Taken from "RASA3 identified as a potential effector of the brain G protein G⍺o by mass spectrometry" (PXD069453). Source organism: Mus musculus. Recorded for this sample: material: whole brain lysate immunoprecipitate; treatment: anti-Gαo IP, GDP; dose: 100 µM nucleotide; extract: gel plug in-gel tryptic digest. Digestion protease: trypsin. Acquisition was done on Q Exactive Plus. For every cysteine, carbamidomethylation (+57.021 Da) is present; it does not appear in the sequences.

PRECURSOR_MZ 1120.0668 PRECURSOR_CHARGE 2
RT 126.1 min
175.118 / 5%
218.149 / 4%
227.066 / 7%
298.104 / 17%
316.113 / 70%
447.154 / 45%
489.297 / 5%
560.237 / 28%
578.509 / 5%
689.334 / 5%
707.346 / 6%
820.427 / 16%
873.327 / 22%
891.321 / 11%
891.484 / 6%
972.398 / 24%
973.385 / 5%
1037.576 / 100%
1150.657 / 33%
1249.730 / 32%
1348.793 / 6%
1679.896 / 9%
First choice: (ac)-DSAMIDDTVVIPSHQVSALAK
Certainty: 40%
Close rivals: anything else - 60%
Peak labels: y10 = 1037.576, b3 = 316.113, b4 = 447.154, y11 = 1150.657, y12 = 1249.730, b5 = 560.237, b9-18 = 972.398, b8-18 = 873.327, b3-18 = 298.104, y16 = 1679.896, b2-18 = 227.066, y13 = 1348.793, y5 = 489.297, y2 = 218.149